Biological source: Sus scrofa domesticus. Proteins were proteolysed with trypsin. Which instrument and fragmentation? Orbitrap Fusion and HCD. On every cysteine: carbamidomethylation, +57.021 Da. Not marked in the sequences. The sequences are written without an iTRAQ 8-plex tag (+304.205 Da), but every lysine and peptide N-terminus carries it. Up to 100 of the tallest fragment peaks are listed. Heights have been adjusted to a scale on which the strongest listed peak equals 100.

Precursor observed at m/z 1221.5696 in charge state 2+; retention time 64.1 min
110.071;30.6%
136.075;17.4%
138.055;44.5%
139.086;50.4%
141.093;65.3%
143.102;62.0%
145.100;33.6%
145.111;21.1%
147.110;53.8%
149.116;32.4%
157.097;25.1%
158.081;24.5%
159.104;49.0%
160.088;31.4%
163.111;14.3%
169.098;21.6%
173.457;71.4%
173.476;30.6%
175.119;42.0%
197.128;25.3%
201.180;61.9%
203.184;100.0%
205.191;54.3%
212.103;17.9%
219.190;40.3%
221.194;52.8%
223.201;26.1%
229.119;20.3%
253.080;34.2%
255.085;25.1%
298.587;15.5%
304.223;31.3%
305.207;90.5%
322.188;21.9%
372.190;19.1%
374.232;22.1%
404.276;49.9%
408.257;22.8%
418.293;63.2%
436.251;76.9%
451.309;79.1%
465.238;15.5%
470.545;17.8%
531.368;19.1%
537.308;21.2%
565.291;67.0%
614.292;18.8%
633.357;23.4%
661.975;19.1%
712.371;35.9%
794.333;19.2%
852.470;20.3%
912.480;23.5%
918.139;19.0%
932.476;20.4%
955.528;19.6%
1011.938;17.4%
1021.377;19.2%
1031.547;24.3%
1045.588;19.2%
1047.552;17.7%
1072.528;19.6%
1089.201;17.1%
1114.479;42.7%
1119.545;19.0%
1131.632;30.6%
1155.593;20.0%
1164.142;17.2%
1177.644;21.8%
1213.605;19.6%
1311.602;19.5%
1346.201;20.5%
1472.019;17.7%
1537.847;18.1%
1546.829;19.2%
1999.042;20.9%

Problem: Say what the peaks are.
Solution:
y1 +R	175.12
y2 +F	322.19
y4 +YE	614.29
y8	1114.48
b1 +M	436.25
b2 +E	565.29
b3 +F	712.37
b5 +TV	912.48
a1	408.26
a2	537.31
imm Y	136.08

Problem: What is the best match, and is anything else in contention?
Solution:
1. MEFTVTSLDENQEYEFR (high)

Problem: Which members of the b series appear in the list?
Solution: b1, b2, b3 and b5.